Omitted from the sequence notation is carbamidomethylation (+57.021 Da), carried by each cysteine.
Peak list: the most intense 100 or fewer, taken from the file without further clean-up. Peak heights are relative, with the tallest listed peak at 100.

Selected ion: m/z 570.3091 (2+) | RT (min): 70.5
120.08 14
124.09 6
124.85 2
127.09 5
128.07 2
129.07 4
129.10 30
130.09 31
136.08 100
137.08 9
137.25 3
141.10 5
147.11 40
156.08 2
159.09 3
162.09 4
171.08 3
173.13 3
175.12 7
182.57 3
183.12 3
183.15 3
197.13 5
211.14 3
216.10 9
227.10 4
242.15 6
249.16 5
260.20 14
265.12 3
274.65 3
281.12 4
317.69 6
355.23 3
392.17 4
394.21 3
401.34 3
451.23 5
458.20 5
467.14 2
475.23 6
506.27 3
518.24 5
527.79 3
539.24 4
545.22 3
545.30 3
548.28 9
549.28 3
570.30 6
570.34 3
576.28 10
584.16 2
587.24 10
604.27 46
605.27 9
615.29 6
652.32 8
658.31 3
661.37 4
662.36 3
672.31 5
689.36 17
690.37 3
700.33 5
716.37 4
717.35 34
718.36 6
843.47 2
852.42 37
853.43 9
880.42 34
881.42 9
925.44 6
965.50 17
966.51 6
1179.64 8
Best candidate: [Delta:H(2)C(2)]-RYEEIYLK
Confidence: 0.85
Mods: an acetaldehyde adduct on the N-terminus; Theoretical neutral mass: 1138.6023 Da; Error: +1.2 ppm; Intensity explained: 66%; Bond coverage: 6 of 7; Organism: Homo sapiens; Precursor neutral mass: 1138.604 Da
Annotated peaks: 147.11 is y1 +K, 260.20 is y2 +L, 183.12 is b1 +[Delta:H(2)C(2)]-R, 475.23 is b3 +YE, 604.27 is b4 +E, 717.35 is b5 +I, 880.42 is b6 +Y, 129.10 is y1-H2O, 130.09 is y1-NH3, 458.20 is b3-NH3, 587.24 is b4-NH3, 700.33 is b5-NH3, 576.28 is a4, 689.36 is a5, 852.42 is a6, 570.30 is parent++, 136.08 is immonium Y, 137.08 is immonium Y M+1, 605.27 is b4 M+1, 690.37 is a5 M+1, 718.36 is b5 M+1, 853.43 is a6 M+1, 881.42 is b6 M+1

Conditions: The origin of the sample is Homo sapiens. Sample conditions: strain: OCI-AML5; material: cells. The protease used was trypsin. The instrument in this experiment was Q Exactive HF; ions were fragmented by HCD.